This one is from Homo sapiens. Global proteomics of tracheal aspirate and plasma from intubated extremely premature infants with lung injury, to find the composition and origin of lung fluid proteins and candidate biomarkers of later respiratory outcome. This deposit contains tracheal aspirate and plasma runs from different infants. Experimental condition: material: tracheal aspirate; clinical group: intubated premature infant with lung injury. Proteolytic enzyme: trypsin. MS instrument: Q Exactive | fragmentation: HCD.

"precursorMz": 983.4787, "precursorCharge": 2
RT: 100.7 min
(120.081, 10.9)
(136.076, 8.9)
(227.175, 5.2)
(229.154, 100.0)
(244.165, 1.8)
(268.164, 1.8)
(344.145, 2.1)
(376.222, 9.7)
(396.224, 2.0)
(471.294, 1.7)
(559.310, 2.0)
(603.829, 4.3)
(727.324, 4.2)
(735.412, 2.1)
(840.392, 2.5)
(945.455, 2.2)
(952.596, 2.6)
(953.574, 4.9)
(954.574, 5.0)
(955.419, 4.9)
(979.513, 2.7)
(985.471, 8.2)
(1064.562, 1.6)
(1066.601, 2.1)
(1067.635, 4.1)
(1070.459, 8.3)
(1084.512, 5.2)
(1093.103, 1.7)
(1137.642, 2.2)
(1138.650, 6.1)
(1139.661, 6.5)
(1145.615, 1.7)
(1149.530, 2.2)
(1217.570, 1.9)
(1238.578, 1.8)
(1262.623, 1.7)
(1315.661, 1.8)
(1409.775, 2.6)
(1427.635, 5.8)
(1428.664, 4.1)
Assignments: y2+ at 229.15, y3+ at 376.22, b2+ at 227.18, b8+ at 985.47, b9+ at 1084.51, int. LDD at 344.15, immonium F at 120.08, immonium Y at 136.08
Suggested sequence: LLMPQC[+57.0215]NQVLDDYFPL (75%)
Precursor neutral mass: 1964.943 Da